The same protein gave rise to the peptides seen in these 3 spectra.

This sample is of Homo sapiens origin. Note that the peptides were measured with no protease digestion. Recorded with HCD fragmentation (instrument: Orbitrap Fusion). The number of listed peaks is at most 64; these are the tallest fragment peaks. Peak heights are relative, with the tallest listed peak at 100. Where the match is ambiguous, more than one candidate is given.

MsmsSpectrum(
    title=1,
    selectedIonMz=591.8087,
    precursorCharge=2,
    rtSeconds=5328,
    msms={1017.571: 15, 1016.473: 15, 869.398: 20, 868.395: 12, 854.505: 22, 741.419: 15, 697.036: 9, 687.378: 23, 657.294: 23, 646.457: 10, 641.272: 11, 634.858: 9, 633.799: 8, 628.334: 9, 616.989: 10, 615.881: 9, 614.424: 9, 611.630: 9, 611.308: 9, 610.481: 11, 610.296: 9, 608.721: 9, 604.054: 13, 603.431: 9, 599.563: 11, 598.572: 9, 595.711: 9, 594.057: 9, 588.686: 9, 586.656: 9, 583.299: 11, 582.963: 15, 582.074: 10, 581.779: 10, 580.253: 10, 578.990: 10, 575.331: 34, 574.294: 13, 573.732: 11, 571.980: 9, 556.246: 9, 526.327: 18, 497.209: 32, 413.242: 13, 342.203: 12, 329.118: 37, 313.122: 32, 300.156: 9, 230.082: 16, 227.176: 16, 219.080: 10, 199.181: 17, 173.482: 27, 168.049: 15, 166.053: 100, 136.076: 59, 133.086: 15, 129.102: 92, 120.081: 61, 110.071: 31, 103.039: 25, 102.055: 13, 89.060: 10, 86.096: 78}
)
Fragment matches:
166.053,y1 +M(ox)
329.118,y2 +Y
556.246,y4 +NI
657.294,y5 +T
227.176,b2 +IL
342.203,b3 +D
413.242,b4 +A
526.327,b5 +I
741.419,b7 +TN
854.505,b8 +I
1017.571,b9 +Y
102.055,y1-CH4SO
199.181,a2
583.299,prec-NH3++
300.156,LDA internal
86.096,imm(L/I)
136.076,imm(Y)
Possible identities:
#1 ILDAITNIYM(ox) - 99%

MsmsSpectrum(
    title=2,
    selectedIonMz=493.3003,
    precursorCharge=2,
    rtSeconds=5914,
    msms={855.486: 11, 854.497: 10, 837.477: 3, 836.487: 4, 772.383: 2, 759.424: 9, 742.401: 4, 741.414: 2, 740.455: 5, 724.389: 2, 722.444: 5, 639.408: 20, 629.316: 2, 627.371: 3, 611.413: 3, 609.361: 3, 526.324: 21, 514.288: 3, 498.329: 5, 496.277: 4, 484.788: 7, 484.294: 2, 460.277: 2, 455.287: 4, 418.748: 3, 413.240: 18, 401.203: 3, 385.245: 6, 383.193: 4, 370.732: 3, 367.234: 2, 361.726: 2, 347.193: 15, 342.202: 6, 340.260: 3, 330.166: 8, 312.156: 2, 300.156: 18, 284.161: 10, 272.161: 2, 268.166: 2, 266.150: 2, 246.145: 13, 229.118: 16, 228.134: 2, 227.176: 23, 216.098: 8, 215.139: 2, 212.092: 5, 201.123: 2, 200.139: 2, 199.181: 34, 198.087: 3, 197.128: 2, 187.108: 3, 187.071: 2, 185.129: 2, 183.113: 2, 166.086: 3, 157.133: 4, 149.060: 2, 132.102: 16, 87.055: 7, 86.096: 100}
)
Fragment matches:
132.102,y1 +I
246.145,y2 +N
347.193,y3 +T
460.277,y4 +I
759.424,y7 +LDA
227.176,b2 +II
340.260,b3 +L
455.287,b4 +D
526.324,b5 +A
639.408,b6 +I
740.455,b7 +T
854.497,b8 +N
228.134,y2-H2O
229.118,y2-NH3
330.166,y3-NH3
514.288,y5-NH3
629.316,y6-NH3
741.414,y7-H2O
742.401,y7-NH3
855.486,y8-NH3
722.444,b7-H2O
836.487,b8-H2O
837.477,b8-NH3
199.181,a2
498.329,a5
611.413,a6
484.294,prec-H2O++
484.788,prec-NH3++
157.133,AI-CO internal
185.129,AI internal
187.071,DA internal
197.128,IT-H2O internal
198.087,TN-H2O internal
215.139,IT internal
216.098,TN internal
300.156,LDA internal
342.202,ILD internal
401.203,DAIT internal
413.240,ILDA internal
86.096,imm(L/I)
87.055,imm(N)
Possible identities:
#1 IILDAITNI - 99%

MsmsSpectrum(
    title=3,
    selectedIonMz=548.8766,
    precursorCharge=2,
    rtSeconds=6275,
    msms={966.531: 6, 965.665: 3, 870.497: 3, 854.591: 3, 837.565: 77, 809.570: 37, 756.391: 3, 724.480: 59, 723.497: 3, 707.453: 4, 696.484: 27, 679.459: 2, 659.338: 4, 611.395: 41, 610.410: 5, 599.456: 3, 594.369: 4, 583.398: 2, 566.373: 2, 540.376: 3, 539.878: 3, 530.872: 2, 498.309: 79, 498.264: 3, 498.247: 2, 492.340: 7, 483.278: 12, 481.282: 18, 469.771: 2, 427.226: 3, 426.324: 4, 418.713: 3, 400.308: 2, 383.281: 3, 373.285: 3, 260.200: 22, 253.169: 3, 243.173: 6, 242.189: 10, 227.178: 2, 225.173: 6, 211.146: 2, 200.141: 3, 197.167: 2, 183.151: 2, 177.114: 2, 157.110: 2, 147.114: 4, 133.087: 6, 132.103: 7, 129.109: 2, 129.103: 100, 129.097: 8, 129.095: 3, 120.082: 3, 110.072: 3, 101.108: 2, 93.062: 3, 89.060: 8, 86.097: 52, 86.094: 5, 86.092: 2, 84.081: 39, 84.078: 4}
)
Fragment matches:
132.103,y1 +L
260.200,y2 +K
373.285,y3 +L
599.456,y5 +IL
383.281,b3 +RLL
498.309,b4 +D
611.395,b5 +I
724.480,b6 +L
837.565,b7 +L
965.665,b8 +K
242.189,y2-H2O
243.173,y2-NH3
253.169,b2-NH3
481.282,b4-NH3
594.369,b5-NH3
707.453,b6-NH3
583.398,a5
696.484,a6
809.570,a7
539.878,prec-H2O++
227.178,LL internal
84.081,imm(K-NH3)
86.097,imm(L/I)
101.108,imm(K)
Possible identities:
#1 RLLDILLKL - 99%
Probably co-isolated: NLFHFPPLI (2+, m/z 549.31): b5 659.338, b6 756.391, y7 870.497, b8 966.531

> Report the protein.
WD repeat and FYVE domain-containing protein 3 (WDFY3, Q8IZQ1).